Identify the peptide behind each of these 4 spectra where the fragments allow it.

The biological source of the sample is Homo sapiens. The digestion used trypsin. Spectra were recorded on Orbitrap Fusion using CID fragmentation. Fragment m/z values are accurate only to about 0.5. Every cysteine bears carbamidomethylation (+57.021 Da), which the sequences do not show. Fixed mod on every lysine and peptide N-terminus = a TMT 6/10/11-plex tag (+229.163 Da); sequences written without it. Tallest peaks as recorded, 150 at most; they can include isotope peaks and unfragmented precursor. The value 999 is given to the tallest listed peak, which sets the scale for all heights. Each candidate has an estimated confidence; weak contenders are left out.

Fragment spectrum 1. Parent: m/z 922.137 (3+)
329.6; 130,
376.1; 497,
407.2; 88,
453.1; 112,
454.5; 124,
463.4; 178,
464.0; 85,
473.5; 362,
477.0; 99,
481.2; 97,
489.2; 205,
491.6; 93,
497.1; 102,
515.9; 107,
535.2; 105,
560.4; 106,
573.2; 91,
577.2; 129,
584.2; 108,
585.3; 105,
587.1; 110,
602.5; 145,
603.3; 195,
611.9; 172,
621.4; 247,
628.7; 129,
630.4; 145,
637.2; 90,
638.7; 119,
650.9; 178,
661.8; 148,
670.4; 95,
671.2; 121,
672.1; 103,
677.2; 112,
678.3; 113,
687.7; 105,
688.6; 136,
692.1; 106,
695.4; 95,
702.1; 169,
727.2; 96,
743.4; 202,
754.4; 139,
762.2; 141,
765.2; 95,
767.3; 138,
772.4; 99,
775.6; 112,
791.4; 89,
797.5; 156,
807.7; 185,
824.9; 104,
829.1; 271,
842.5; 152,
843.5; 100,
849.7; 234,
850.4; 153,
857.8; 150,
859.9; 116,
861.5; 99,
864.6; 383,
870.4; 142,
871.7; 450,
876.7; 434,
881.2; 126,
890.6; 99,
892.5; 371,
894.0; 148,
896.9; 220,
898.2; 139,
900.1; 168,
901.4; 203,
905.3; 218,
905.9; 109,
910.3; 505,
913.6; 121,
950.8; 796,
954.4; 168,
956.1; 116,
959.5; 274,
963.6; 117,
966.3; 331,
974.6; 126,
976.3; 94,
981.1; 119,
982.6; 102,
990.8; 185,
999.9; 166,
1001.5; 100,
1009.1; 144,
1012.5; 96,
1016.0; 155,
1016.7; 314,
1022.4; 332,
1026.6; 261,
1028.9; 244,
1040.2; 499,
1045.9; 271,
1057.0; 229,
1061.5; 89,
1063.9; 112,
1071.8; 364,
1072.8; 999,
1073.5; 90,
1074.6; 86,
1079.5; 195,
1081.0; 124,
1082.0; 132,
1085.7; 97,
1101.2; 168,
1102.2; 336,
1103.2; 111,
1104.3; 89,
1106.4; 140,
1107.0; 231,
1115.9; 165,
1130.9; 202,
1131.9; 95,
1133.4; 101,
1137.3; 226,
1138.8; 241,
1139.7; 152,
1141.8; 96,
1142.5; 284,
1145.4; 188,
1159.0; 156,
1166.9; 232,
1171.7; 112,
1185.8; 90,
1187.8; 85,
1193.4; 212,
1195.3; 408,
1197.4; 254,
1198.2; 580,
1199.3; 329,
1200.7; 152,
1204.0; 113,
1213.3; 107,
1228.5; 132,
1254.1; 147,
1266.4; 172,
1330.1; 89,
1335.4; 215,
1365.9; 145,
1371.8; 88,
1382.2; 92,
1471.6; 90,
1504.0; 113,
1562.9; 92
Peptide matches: unknown

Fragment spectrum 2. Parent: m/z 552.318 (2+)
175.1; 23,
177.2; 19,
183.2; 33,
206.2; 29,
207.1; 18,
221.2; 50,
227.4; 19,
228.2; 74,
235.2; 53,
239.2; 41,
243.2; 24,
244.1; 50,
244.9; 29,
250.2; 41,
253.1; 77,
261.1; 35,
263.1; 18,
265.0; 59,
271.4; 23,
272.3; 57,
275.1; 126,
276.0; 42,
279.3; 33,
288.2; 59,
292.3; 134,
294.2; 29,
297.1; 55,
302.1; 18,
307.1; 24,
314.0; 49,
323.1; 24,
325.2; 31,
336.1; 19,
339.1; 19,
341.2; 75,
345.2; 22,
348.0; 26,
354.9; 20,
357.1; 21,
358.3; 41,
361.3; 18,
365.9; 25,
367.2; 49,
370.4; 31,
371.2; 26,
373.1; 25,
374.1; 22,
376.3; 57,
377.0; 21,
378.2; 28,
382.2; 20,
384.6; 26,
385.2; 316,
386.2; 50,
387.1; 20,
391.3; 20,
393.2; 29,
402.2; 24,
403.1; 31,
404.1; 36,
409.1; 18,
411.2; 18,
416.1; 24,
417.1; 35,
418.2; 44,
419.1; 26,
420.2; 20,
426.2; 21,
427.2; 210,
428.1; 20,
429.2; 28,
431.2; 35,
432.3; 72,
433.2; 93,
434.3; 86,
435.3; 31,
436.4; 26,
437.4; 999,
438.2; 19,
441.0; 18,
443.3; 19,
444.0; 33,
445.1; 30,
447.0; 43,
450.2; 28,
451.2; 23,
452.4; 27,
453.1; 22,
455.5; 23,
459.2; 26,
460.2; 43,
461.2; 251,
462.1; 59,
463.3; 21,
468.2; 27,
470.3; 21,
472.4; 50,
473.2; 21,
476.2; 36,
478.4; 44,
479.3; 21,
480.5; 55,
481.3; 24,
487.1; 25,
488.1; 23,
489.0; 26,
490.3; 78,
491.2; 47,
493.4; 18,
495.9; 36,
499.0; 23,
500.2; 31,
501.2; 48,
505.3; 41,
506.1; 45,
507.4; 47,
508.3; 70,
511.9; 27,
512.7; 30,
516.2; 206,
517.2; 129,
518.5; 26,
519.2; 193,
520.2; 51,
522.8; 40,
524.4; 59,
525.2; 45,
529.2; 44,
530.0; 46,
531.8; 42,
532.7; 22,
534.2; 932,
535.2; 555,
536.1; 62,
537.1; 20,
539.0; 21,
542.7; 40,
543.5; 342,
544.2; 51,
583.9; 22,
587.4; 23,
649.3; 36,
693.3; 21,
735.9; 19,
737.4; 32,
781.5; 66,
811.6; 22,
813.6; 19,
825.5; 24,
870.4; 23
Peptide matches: not identified

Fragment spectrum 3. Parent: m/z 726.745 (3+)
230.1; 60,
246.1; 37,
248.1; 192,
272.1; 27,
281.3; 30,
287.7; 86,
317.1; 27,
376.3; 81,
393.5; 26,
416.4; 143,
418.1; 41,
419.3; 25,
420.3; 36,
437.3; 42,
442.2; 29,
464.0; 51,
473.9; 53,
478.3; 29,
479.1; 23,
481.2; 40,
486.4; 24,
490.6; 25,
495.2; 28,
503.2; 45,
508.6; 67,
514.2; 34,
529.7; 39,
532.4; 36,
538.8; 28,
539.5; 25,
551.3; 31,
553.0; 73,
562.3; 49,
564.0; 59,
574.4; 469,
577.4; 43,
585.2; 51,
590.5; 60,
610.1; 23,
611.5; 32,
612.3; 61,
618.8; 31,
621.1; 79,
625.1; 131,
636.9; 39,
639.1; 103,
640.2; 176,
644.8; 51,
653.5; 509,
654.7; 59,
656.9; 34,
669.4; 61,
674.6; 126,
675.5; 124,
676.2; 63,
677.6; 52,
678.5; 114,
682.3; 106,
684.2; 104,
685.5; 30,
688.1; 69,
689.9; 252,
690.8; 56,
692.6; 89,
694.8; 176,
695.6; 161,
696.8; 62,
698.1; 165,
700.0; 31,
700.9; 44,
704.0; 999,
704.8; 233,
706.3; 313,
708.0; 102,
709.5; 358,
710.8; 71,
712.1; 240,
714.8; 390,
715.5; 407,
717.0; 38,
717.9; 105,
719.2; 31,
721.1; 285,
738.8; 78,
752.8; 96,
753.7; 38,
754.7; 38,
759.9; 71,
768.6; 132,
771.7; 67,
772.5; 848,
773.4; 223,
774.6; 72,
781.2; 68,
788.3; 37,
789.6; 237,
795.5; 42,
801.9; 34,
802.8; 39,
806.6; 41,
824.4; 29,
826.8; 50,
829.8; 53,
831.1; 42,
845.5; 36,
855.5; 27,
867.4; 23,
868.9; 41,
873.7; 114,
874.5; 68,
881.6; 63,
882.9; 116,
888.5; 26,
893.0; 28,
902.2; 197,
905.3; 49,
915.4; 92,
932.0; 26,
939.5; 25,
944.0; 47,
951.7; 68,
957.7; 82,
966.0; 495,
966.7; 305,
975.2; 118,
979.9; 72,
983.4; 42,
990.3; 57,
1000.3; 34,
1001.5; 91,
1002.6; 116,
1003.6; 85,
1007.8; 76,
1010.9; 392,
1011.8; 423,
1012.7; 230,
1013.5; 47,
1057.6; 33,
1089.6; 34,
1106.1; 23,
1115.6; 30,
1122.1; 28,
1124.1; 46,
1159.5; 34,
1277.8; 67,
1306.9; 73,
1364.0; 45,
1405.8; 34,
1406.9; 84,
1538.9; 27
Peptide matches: not identified

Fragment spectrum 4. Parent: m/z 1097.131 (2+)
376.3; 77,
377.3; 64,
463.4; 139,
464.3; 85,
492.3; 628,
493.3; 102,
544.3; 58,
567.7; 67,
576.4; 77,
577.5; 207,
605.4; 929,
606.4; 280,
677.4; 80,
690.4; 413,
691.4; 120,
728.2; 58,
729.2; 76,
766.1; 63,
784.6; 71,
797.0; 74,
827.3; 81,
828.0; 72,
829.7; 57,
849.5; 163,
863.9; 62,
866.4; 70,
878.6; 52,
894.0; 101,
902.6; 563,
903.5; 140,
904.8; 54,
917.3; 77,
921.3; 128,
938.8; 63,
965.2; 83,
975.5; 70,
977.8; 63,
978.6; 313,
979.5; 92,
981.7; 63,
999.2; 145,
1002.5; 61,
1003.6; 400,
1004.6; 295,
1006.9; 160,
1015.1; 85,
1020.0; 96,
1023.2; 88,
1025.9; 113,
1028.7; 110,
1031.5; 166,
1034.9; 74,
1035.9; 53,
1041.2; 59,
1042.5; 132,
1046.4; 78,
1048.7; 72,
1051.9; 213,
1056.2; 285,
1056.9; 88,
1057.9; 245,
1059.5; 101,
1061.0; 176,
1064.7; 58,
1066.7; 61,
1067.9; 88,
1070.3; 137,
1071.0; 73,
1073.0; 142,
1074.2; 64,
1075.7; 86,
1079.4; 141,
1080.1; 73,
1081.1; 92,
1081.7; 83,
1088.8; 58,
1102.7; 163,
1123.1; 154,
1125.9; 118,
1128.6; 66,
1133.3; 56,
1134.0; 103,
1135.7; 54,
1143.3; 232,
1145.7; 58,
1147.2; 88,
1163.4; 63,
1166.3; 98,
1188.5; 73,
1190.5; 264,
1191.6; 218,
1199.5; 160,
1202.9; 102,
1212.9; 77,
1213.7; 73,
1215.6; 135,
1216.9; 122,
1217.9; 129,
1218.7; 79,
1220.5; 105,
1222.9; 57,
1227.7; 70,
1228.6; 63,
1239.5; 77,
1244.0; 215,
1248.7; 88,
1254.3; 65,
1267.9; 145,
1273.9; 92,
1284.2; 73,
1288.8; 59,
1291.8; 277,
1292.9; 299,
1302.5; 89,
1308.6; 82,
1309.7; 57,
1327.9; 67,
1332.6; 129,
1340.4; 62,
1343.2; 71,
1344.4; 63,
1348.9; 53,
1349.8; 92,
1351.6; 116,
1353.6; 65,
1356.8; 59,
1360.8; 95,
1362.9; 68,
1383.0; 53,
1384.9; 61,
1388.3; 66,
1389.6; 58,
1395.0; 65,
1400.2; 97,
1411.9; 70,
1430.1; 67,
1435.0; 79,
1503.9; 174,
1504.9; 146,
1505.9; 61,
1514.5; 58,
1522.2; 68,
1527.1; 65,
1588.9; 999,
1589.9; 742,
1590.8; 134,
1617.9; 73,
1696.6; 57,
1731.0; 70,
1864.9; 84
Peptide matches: not identified